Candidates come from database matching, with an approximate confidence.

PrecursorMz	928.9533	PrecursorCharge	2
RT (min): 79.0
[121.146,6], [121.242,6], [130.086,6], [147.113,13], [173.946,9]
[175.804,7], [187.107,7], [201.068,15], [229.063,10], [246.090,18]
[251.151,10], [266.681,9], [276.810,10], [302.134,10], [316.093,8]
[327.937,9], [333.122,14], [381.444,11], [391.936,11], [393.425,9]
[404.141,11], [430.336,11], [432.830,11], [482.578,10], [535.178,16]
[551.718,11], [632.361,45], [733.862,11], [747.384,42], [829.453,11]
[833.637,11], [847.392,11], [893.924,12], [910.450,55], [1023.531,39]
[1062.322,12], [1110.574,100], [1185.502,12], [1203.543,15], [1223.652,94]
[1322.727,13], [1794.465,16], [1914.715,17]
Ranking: {"MNSSDVLSLYDSGEVIK": 0.99}
PTMs: none | Formula: C79H129N19O30S | Precursor error: +2.5 ppm | Share of listed intensity explained: 63% | Bond coverage: 10 of 16 | Taxon: Candidatus Thiodictyon | Measured neutral mass: 1855.892 Da | Order not shown by the fragments: M1-N2, S4-D5, S12-I16
Fragment assignments: y10 = 1110.574 | y11 = 1223.652 | y8 = 910.450 | y6 = 632.361 | y7 = 747.384 | y9 = 1023.531 | b2 = 246.090 | b5 = 535.178 | b3 = 333.122 | y12 = 1322.727 | y1 = 147.113 | internal NSSD = 404.141 | b2-NH3 = 229.063 | internal SDV = 302.134 | b3-NH3 = 316.093 | y1-NH3 = 130.086

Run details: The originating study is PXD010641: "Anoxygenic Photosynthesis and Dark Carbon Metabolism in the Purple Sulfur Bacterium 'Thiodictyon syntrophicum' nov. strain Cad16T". Sample: Candidatus Thiodictyon syntrophicum str. Cad16. Enzyme used for proteolysis: trypsin. Instrument: Q Exactive, HCD.